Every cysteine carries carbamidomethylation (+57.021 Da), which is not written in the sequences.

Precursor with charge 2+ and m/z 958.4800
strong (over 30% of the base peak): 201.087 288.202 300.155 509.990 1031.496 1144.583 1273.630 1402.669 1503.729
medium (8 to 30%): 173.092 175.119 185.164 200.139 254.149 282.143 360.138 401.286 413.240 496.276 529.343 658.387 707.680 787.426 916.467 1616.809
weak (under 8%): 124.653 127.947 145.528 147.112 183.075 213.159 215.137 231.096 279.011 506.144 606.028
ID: EAVLTEELDEEEQLLR
Probability correct: 0.99
Modified residues: none | Calculated monoisotopic mass: 1914.9422 Da | Error: +1.7 ppm | From protein: Deubiquitinase OTUD6B (OTUD6B, Q8N6M0) | Species: Homo sapiens | Precursor neutral mass: 1914.945 Da | Order not fixed by the main ion series: E1-A2
Ion assignments:
- 173.092: a2
- 175.119: y1
- 183.075: b2-H2O
- 185.164: VL-CO internal
- 201.087: b2
- 213.159: VL internal
- 215.137: LT internal
- 231.096: TE internal
- 282.143: b3-H2O
- 288.202: y2
- 300.155: b3
- 360.138: TEE internal
- 401.286: y3
- 413.240: b4
- 496.276: b5-H2O
- 529.343: y4
- 658.387: y5
- 787.426: y6
- 916.467: y7
- 1031.496: y8
- 1144.583: y9
- 1273.630: y10
- 1402.669: y11
- 1503.729: y12
- 1616.809: y13

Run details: The sample was taken from Homo sapiens. Digestion: trypsin. Acquired with HCD fragmentation.